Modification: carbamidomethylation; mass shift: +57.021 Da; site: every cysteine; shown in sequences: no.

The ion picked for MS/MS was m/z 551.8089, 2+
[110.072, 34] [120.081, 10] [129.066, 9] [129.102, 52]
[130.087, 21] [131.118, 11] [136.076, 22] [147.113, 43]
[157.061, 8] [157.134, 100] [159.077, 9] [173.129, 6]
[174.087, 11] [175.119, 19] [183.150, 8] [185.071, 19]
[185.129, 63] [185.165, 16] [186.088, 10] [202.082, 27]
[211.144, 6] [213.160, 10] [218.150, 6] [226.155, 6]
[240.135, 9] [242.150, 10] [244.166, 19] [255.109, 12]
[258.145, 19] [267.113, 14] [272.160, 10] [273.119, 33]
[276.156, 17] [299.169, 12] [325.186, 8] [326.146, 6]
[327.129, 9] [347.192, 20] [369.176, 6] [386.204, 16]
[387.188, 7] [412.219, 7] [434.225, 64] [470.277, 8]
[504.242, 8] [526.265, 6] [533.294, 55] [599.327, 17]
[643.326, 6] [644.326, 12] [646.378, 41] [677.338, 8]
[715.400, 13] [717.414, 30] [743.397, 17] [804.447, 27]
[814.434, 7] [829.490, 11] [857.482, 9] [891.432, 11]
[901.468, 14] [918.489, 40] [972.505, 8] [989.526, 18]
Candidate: LANSAIVSAEK, 0.99
Modified residues: none
Elemental formula: C47H83N13O17
Error: +0.2 ppm
Explained intensity: 68%
Bond coverage: 10 of 10
Interpreted peaks: 129.10 y1-18; 130.09 y1-17; 147.11 y1; 157.13 a2; 159.08 int SA; 174.09 int NS-28; 185.13 b2; 185.17 int IV-28; 186.09 int AN; 202.08 int NS; 213.16 int IV; 255.11 int ANS-18; 258.15 y2-18; 272.16 int SAI; 273.12 int ANS; 276.16 y2; 299.17 b3; 347.19 y3; 369.18 b4-17; 386.20 b4; 387.19 int VSAE; 434.23 y4; 533.29 y5; 646.38 y6; 717.41 y7; 804.45 y8; 901.47 y9-17; 918.49 y9; 972.51 y10-17; 989.53 y10

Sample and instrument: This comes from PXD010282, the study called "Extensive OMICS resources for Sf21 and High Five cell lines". The study covers Spodoptera frugiperda and Trichoplusia ni. Sample conditions: strain: Sf21; material: cells; extract: tryptic peptides, high pH reversed-phase prefractionated; method: MaxQuant Andromeda peak list, HCD FTMS. Protease used: trypsin. Fragment peaks have been charge-reduced to 1+ wherever their charge could be determined.